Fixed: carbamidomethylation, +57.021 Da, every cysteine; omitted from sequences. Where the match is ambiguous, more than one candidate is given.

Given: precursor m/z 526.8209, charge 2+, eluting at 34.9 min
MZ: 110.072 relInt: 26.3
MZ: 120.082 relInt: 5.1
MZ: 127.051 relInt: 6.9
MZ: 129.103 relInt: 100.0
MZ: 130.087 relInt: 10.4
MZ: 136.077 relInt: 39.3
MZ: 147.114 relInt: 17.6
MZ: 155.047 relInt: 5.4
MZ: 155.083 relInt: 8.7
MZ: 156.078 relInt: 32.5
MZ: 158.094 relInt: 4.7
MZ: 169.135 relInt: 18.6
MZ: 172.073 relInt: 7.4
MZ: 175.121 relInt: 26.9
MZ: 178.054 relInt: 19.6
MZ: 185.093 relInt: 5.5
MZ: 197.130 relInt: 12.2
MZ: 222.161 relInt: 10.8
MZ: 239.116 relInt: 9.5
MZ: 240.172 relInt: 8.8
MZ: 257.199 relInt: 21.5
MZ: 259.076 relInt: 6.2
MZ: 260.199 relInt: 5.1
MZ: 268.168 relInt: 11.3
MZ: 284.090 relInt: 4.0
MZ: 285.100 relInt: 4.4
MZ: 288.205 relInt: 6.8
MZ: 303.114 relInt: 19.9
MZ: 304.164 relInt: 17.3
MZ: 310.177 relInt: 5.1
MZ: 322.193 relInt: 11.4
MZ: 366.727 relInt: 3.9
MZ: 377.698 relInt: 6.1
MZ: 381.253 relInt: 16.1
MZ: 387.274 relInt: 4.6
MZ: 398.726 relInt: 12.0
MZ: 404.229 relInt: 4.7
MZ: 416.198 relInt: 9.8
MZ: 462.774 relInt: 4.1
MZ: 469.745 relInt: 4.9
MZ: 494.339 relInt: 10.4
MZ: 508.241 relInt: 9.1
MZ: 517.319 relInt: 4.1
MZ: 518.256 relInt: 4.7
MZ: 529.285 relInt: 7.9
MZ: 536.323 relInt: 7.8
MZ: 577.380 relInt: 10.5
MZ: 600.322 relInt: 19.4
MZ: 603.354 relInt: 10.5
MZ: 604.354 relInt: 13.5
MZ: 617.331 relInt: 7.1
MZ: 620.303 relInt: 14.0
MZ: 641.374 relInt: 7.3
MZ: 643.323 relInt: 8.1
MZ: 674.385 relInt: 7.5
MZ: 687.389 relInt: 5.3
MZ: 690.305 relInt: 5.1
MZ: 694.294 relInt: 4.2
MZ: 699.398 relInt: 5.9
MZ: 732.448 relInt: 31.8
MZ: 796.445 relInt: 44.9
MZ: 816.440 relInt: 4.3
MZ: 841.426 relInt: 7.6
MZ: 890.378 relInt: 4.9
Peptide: KKPVALLM(ox)H [very likely, 95%]
Modifications: oxidation on M8
Elemental formula: C48H85N13O11S
Calculated mass: 1051.6212 Da
Mass error: +5.7 ppm
Intensity explained: 38%
Bond coverage: 7 of 8
Organism: Bombyx mori
Measured neutral mass: 1051.627 Da
Cleavage: one end was not made by the enzyme
Residues whose order the peaks leave open: P3-V4
Fragment assignments:
MZ: 110.072 relInt: 26.3 label: immonium H
MZ: 120.082 relInt: 5.1 label: ?
MZ: 127.051 relInt: 6.9 label: ?
MZ: 129.103 relInt: 100.0 label: ?
MZ: 130.087 relInt: 10.4 label: ?
MZ: 136.077 relInt: 39.3 label: ?
MZ: 147.114 relInt: 17.6 label: ?
MZ: 155.047 relInt: 5.4 label: ?
MZ: 155.083 relInt: 8.7 label: ?
MZ: 156.078 relInt: 32.5 label: y1
MZ: 158.094 relInt: 4.7 label: ?
MZ: 169.135 relInt: 18.6 label: ?
MZ: 172.073 relInt: 7.4 label: ?
MZ: 175.121 relInt: 26.9 label: ?
MZ: 178.054 relInt: 19.6 label: ?
MZ: 185.093 relInt: 5.5 label: ?
MZ: 197.130 relInt: 12.2 label: ?
MZ: 222.161 relInt: 10.8 label: ?
MZ: 239.116 relInt: 9.5 label: y2-CH4SO
MZ: 240.172 relInt: 8.8 label: b2-NH3
MZ: 257.199 relInt: 21.5 label: b2
MZ: 259.076 relInt: 6.2 label: ?
MZ: 260.199 relInt: 5.1 label: ?
MZ: 268.168 relInt: 11.3 label: internal-PVA
MZ: 284.090 relInt: 4.0 label: ?
MZ: 285.100 relInt: 4.4 label: ?
MZ: 288.205 relInt: 6.8 label: ?
MZ: 303.114 relInt: 19.9 label: y2
MZ: 304.164 relInt: 17.3 label: ?
MZ: 310.177 relInt: 5.1 label: ?
MZ: 322.193 relInt: 11.4 label: ?
MZ: 366.727 relInt: 3.9 label: y7-CH4SO++
MZ: 377.698 relInt: 6.1 label: ?
MZ: 381.253 relInt: 16.1 label: internal-PVAL
MZ: 387.274 relInt: 4.6 label: ?
MZ: 398.726 relInt: 12.0 label: y7++
MZ: 404.229 relInt: 4.7 label: ?
MZ: 416.198 relInt: 9.8 label: y3
MZ: 462.774 relInt: 4.1 label: y8++
MZ: 469.745 relInt: 4.9 label: ?
MZ: 494.339 relInt: 10.4 label: internal-PVALL
MZ: 508.241 relInt: 9.1 label: ?
MZ: 517.319 relInt: 4.1 label: ?
MZ: 518.256 relInt: 4.7 label: ?
MZ: 529.285 relInt: 7.9 label: y4
MZ: 536.323 relInt: 7.8 label: y5-CH4SO
MZ: 577.380 relInt: 10.5 label: ?
MZ: 600.322 relInt: 19.4 label: y5
MZ: 603.354 relInt: 10.5 label: ?
MZ: 604.354 relInt: 13.5 label: ?
MZ: 617.331 relInt: 7.1 label: ?
MZ: 620.303 relInt: 14.0 label: ?
MZ: 641.374 relInt: 7.3 label: internal-PVALLM(ox)
MZ: 643.323 relInt: 8.1 label: ?
MZ: 674.385 relInt: 7.5 label: ?
MZ: 687.389 relInt: 5.3 label: ?
MZ: 690.305 relInt: 5.1 label: ?
MZ: 694.294 relInt: 4.2 label: ?
MZ: 699.398 relInt: 5.9 label: ?
MZ: 732.448 relInt: 31.8 label: y7-CH4SO
MZ: 796.445 relInt: 44.9 label: y7
MZ: 816.440 relInt: 4.3 label: ?
MZ: 841.426 relInt: 7.6 label: ?
MZ: 890.378 relInt: 4.9 label: ?

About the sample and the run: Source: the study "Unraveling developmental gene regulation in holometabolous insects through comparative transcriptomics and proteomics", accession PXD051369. The sample was taken from Bombyx mori. The sample: material: whole animal; time: egg, freshly laid (white); stage: egg. Digest: trypsin. Data were collected with HCD fragmentation on Orbitrap Exploris 480.